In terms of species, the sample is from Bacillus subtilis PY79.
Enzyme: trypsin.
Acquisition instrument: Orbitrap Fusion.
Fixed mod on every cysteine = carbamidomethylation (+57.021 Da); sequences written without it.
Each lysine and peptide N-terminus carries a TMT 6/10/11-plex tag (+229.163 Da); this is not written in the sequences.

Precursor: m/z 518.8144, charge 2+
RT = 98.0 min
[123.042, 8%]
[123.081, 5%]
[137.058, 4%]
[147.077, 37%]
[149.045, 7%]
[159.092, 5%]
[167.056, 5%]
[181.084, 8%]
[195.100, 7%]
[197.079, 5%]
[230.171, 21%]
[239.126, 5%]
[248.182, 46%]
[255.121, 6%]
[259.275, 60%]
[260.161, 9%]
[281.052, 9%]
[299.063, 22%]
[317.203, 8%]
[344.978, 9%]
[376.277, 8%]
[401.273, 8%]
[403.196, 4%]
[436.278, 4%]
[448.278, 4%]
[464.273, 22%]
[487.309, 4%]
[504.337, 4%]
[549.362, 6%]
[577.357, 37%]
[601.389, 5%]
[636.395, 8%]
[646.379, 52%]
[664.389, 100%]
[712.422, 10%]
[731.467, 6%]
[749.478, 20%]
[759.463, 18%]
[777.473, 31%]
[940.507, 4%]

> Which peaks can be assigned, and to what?
mz,ion
147.077,y1
260.161,y2
317.203,b1
464.273,b2
577.357,b3
664.389,b4
777.473,b5
646.379,b4-H2O
759.463,b5-H2O
436.278,a2
549.362,a3
636.395,a4
749.478,a5
230.171,intact tag

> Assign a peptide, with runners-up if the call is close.
SFLSLLQ, high

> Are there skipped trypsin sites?
No.

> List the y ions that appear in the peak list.
y1 and y2.